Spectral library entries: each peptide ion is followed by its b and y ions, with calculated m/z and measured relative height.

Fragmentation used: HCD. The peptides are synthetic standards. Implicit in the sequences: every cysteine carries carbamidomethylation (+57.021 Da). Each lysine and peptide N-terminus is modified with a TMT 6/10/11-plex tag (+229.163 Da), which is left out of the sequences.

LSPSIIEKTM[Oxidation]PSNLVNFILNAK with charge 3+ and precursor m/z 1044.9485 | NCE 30
  787.97 [999] = b10++
  376.28 [749] = y1
  343.25 [500] = b1
  430.29 [500] = b2
  561.36 [500] = y3
  674.44 [500] = y4
  993.57 [500] = b14++
  1043.11 [500] = b15++
  1048.64 [500] = y7
  1173.66 [500] = b17++
  1230.20 [500] = b18++
  1352.28 [500] = y20++
  1558.92 [500] = y12
  447.31 [250] = y2
  787.52 [250] = y5
  934.59 [250] = y6
  937.03 [250] = b13++
  1147.70 [250] = y8
  1286.74 [250] = b19++
  1395.80 [250] = y21++

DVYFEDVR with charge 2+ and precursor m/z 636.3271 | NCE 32
  274.19 [999] = y2
  998.47 [639] = b6
  175.12 [110] = y1
  607.33 [110] = b3
  345.20 [90] = b1
  444.27 [90] = b2
  754.40 [60] = b4
  883.44 [60] = b5
  927.46 [60] = y7
  389.21 [30] = y3
  828.39 [20] = y6
  1097.54 [20] = b7
  665.33 [10] = y5

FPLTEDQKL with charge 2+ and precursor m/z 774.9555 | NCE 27
  377.24 [999] = b1
  617.42 [500] = y3
  1172.67 [500] = y8
  932.49 [250] = b6

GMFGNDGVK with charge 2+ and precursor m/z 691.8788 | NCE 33
  532.37 [999] = y3
  851.39 [839] = b6
  376.28 [549] = y1
  418.23 [260] = b2
  818.46 [200] = y6
  287.19 [170] = b1
  565.30 [150] = b3
  965.53 [150] = y7
  1007.48 [140] = b8
  908.41 [110] = b7
  647.39 [100] = y4
  736.36 [90] = b5
  1096.57 [80] = y8
  622.32 [60] = b4
  761.44 [60] = y5
  475.34 [40] = y2

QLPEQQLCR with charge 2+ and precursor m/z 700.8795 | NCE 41
  358.23 [999] = b1
  930.45 [639] = y7
  471.31 [599] = b2
  1043.53 [280] = y8
  175.12 [230] = y1
  704.35 [230] = y5
  697.41 [220] = b4
  825.47 [160] = b5
  953.53 [130] = b6
  335.15 [70] = y2
  448.23 [50] = y3
  576.29 [50] = y4
  833.39 [30] = y6
  1066.61 [20] = b7